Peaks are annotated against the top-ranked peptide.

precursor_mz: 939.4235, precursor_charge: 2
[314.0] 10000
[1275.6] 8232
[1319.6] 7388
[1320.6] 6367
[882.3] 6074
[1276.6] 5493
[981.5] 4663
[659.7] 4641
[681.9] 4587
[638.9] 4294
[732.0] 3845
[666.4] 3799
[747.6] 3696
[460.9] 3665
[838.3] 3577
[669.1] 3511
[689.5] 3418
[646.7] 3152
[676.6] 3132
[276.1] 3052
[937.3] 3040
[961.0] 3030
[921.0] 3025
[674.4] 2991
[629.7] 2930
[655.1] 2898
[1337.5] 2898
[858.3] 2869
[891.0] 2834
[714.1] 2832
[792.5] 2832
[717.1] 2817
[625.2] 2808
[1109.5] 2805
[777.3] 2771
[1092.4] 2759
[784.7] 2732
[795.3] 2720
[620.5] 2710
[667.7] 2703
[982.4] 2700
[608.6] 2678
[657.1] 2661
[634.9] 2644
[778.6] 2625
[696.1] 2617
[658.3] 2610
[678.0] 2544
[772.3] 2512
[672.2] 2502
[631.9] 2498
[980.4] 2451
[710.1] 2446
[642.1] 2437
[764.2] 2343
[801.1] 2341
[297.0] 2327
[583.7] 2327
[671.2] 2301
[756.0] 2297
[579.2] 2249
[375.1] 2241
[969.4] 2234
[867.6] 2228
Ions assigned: 276.1 = y2 | 625.2 = y5 | 980.4 = y8 | 1320.6 = y11 | 314.0 = b3 | 460.9 = b4 | 671.2 = b6 | 795.3 = y7-H2O | 981.5 = y9-H3PO4 | 1109.5 = y10-H3PO4 | 1319.6 = y12-H3PO4 | 297.0 = b3-NH3 | 882.3 = y8-H3PO4 or y15^2 | 982.4 = y9-H3PO4 13C
Possible sequences:
1) NAQM(+15.99)PLQVS(+79.97)TSFTTTR - 40%
2) NAQM(+15.99)PLQVSTS(+79.97)FTTTR - 35%
3) NAQM(+15.99)PLQVST(+79.97)SFTTTR - 10%
4) NAQM(+15.99)PLQVSTSFTT(+79.97)TR - 5%

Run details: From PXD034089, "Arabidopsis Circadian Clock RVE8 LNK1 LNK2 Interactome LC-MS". Sample: Arabidopsis thaliana. The sample: material: seedlings; medium: half-strength Murashige and Skoog agar with 1% sucrose; setting: 12 h light:12 h dark, 22 °C; treatment: RVE8-HFC bait; genotype: RVE8p::RVE8-HFC in rve8-1 mutant; time: ZT5. Recorded on Orbitrap Fusion Lumos. Low-resolution MS/MS; allow 0.5 m/z on fragment masses.